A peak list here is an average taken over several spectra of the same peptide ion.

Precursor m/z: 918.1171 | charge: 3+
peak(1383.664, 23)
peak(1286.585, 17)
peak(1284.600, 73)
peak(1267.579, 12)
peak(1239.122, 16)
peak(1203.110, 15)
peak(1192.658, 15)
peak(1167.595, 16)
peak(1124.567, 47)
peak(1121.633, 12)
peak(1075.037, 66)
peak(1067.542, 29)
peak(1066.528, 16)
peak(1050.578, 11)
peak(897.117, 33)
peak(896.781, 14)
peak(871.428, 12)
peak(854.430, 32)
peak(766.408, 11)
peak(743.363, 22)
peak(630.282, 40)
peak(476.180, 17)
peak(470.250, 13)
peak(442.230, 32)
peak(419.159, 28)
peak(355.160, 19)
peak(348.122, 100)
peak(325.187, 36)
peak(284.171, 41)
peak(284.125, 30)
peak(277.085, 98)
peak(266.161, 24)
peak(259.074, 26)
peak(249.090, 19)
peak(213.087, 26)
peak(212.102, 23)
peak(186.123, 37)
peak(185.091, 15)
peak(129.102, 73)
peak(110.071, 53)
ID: M(+15.99)EAAGKPTN(+0.98)KPNLVC(+57.02)GPVQIC(+57.02)WHK
Assignment confidence: 90%
Lower-ranked matches: M(+15.99)EAAGKPTNKPN(+0.98)LVC(+57.02)GPVQIC(+57.02)WHK (10%)
The site of the modification is ambiguous.
Mods: oxidation on M1, deamidation on N9, carbamidomethylation on C15 and carbamidomethylation on C21
Calculated mass: 2751.3295 Da
Order not fixed by the main ion series: M1-E2, P7-K10, P11-L13, P17-V18, H23-K24
Peaks accounted for (first sequence): 284.17 y2, 470.25 y3, 630.28 y4, 743.36 y5, 871.43 y6, 1067.54 y8, 1124.57 y9, 1284.60 y10, 1383.66 y11, 854.43 y14(2+), 1075.04 y18(2+), 1167.60 y20(2+), 1203.11 y21(2+), 277.09 b2, 348.12 b3, 419.16 b4, 476.18 b5, 129.10 y1-H2O, 266.16 y2-H2O, 1267.58 y10-NH3, 1066.53 y18-NH3(2+), 213.09 b2-CH4SO, 259.07 b2-H2O, 284.13 b3-CH4SO, 355.16 b4-CH4SO, 249.09 a2, 896.78 precursor-CH4SO(3+), 186.12 internal GK, 212.10 internal PN, 325.19 internal PNL, 442.23 internal KPTN(+0.98), 110.07 Imm-H, 897.12 precursor-CH4SO(3+) 13C

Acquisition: Origin (species): Escherichia coli. Fragmentation was carried out by HCD.